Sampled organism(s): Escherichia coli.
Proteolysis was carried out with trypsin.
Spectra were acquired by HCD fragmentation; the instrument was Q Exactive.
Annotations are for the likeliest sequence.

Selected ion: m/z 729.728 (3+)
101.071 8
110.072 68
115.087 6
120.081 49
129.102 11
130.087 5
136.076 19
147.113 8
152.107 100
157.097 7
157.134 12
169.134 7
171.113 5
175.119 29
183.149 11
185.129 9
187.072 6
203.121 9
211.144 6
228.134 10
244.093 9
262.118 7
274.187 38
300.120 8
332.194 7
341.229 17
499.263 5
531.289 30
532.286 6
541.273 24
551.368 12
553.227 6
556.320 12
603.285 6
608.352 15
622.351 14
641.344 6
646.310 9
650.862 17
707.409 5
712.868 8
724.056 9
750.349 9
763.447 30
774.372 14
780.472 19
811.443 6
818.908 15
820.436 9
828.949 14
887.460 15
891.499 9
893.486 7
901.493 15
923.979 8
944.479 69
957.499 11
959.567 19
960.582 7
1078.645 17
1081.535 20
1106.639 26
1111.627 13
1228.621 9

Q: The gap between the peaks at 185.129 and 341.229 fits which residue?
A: Gap of 156.100 observed, consistent with residue mass 156.101 for arginine (R).

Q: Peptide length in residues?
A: Residue count: 18.

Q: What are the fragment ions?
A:
175.119: y1 +R
274.187: y2 +V
531.289: y4 +QE
646.310: y5 +D
774.372: y6 +Q
887.460: y7 +L
944.479: y8 +G
1081.535: y9 +H
541.273: y9 2+
712.868: y11 2+ +K(cr)F
818.908: y13 2+ +PD
923.979: y15 2+ +PL
185.129: b2 +AL
341.229: b3 +R
551.368: b5 +PL
763.447: b7 +PD
959.567: b8 +K(cr)
1106.639: b9 +F
622.351: b10 2+ +H
650.862: b11 2+ +G
707.409: b12 2+ +L
828.949: b14 2+ +QD
957.499: b16 2+ +QE
820.436: b14-NH3 2+
157.134: a2
1078.645: a9
724.056: p-NH3 3+
171.113: int. GL
183.149: int. PL-CO
211.144: int. PL
244.093: int. QD
101.071: immonium Q
110.072: immonium H
120.081: immonium F

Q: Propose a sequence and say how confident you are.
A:
1. ALRPLPDK(cr)FHGLQDQEVR 99%

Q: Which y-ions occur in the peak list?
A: y1, y2, y4, y5, y6, y7, y8, y9, y11, y13 and y15.

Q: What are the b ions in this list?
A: b2, b3, b5, b7, b8, b9, b10, b11, b12, b14 and b16.